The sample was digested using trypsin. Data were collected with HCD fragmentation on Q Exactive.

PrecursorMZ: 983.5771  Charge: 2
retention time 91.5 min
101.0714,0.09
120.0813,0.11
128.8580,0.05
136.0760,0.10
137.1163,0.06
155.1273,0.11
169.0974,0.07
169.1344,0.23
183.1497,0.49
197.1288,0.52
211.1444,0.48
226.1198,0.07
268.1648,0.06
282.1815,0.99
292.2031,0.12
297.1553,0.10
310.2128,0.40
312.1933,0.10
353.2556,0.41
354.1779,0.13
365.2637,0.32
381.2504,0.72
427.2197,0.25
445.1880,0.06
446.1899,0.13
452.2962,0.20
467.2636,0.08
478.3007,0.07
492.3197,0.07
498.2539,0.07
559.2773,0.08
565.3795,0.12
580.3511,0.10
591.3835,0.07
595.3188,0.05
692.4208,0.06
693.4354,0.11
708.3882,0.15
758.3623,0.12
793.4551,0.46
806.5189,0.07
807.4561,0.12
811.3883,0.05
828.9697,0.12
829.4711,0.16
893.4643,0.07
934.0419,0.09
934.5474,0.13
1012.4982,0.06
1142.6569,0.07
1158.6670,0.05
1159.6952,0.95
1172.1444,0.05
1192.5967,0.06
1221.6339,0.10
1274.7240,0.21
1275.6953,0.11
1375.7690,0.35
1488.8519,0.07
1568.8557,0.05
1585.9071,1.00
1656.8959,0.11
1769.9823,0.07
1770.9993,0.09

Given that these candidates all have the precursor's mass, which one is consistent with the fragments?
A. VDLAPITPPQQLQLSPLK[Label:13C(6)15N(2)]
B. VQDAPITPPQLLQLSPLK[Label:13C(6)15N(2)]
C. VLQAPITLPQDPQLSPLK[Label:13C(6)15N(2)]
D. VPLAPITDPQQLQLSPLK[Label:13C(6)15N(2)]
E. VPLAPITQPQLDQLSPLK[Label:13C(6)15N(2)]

Option D, VPLAPITDPQQLQLSPLK[Label:13C(6)15N(2)].

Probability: 99%
Peak labels: imm(Q) (101.0714); y1-H2O+ (137.1163); y1+ (155.1273); internal AP (169.0974); a2+ (169.1344); internal PL-CO (183.1497); b2+ (197.1288); internal PL (211.1444); internal PQ (226.1198); internal PLA (282.1815); b3-H2O+ (292.2031); b3+ (310.2128); internal PIT (312.1933); a4+ (353.2556); internal PQQ (354.1779); y3+ (365.2637); b4+ (381.2504); internal PITD (427.2197); y4+ (452.2962); internal PQQL (467.2636); b5+ (478.3007); internal PLAPI (492.3197); y5+ (565.3795); y10++ (580.3511); b6+ (591.3835); internal PQQLQ (595.3188); y6+ (693.4354); y14++ (793.4551); y7+ (806.5189); b8+ (807.4561); y15++ (828.9697); y15++ isotope (829.4711); y17++ (934.0419); y17++ isotope (934.5474); y10-NH3+ (1142.6569); y10+ (1159.6952); y11+ (1274.7240); y12+ (1375.7690); y13+ (1488.8519); y14+ (1585.9071)